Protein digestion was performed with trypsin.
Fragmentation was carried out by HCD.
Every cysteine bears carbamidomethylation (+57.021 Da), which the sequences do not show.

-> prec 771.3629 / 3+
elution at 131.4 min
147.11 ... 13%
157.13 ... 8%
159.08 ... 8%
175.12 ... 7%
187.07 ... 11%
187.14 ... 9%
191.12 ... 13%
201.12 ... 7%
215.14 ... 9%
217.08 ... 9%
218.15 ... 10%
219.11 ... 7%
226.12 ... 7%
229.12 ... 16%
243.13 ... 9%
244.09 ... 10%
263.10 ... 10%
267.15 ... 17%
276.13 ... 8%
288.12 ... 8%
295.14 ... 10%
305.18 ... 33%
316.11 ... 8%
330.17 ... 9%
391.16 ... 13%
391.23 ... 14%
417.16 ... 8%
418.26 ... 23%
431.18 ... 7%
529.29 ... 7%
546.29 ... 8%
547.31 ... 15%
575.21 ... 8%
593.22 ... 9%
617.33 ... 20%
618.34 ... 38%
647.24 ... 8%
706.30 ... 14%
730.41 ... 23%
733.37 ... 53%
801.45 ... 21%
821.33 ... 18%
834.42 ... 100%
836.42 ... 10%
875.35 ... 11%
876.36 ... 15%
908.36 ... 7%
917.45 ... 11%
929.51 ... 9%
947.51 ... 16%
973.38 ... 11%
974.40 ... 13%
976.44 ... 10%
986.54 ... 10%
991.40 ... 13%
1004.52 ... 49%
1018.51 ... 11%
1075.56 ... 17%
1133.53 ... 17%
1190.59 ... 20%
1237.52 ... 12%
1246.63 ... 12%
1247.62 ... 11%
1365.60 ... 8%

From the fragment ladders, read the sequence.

Precursor m/z 771.3629, charge 3+, neutral mass 2311.067 Da.

y ions in order from the C-terminus, measured from water plus a proton (19.018):
y1 147.11: +128.09 = K
y2 218.15: +71.04 = A
y3 305.18: +87.03 = S
y4 418.26: +113.08 = L/I
y5 547.31: +129.05 = E
y6 618.34: +71.03 = A
y7 733.37: +115.03 = D
y8 834.42: +101.05 = T
y9 947.51: +113.09 = L/I
y10 1004.52: +57.01 = G
y11 1075.56: +71.04 = A
y12 1190.59: +115.03 = D
What remains between the final y ion and the whole peptide (MH+)? 1121.48 = an open gap

b ions, from the N-terminus, starting at a proton (1.007):
b? 276.13: +275.12 = a gap (could be F + Q, or K + M(+15.99), in either order)
b? 391.16: +115.03 = D
b? 593.22: +202.06 = a gap (could be A + M, or D + S, in either order)
b? 706.30: +113.08 = L/I
b? 821.33: +115.03 = D
b? 908.36: +87.03 = S
b? 1237.52: +329.16 = an open gap
b? 1365.60: +128.08 = a gap consistent with K

Joining the ladders at b 908.36 and y 1190.59: 214.13 = a gap (could be L/I + T, in either order)

These singly charged ions give only part of the sequence: [gap 275.12]D[gap 202.06]LDS[gap 214.13]DAGLTDAELSAK. Read L as L or I.

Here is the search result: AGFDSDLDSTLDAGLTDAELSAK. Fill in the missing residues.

AGF weighs 275.127, for the gap of 275.12.
SD weighs 202.059, for the gap of 202.06.
TL weighs 214.132, for the gap of 214.13.
Peptide mass: 2311.070 Da (calculated).

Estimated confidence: confident, 99%
Peak assignments: 147.11: y1; 159.08: internal SA; 187.07: internal DA; 187.14: internal TL-CO; 201.12: y2-NH3; 215.14: internal TL; 217.08: internal TD; 218.15: y2; 229.12: internal DL; 243.13: internal EL; 244.09: internal DAG; 263.10: internal FD; 276.13: b3; 288.12: internal TDA; 305.18: y3; 316.11: internal DAE; 330.17: internal TLD; 391.16: b4; 417.16: internal TDAE; 418.26: y4; 431.18: internal DSDL; 529.29: y11-H2O^2; 547.31: y5; 575.21: b6-H2O; 593.22: b6; 618.34: y6; 706.30: b7; 733.37: y7; 821.33: b8; 834.42: y8; 908.36: b9; 947.51: y9; 991.40: b10-H2O; 1004.52: y10; 1075.56: y11; 1190.59: y12; 1237.52: b12; 1365.60: b14